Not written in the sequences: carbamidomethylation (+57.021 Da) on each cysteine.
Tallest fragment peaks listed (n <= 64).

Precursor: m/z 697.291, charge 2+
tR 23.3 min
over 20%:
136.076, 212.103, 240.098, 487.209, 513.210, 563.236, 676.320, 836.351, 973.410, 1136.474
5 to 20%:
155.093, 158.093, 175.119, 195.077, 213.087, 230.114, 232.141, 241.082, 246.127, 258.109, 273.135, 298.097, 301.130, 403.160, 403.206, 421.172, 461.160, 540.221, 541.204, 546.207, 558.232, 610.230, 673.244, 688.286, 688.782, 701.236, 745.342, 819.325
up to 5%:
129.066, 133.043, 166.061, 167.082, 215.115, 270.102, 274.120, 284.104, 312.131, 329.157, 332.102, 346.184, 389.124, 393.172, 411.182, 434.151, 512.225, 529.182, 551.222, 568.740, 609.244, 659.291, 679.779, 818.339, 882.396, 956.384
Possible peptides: {"QEYHCICGNGR": "almost certain, 99%"}
PTMs: only the fixed ones; Chemical formula: C55H84N20O19S2; Monoisotopic mass: 1392.5663 Da; Explained intensity: 83%; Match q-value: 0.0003; Neutral mass: 1392.567 Da
Peak labels: 836.351 y7, 676.320 y6, 563.236 y5, 973.410 y8, 240.098 b2-18, 487.209 y8(2+), 136.076 immonium Y, 1136.474 y9, 403.206 y4, 301.130 YH internal, 688.782 prec-17(2+), 258.109 b2, 688.286 prec-18(2+), 541.204 b4-17, 230.114 a2, 403.160 b3-18, 298.097 HC internal, 273.135 YH-28 internal, 175.119 y1, 701.236 b5-17, 546.207 y5-17, 819.325 y7-17, 158.093 y1-17, 232.141 y2, 246.127 CI-28 internal, 421.172 b3, 241.082 b2-17, 461.160 YHC internal, 558.232 b4, 540.221 b4-18, 610.230 b10(2+), 133.043 immonium C(cam), 274.120 CI internal, 346.184 y3, 329.157 y3-17, 956.384 y8-17, 434.151 CIC internal, 332.102 CGN internal, 568.740 y9(2+), 411.182 HCI internal, 389.124 CGNG internal, 215.115 y2-17, 659.291 y6-17, 270.102 HC-28 internal

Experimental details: For digestion, trypsin was used. Mass spectrometer Q Exactive, fragmentation HCD.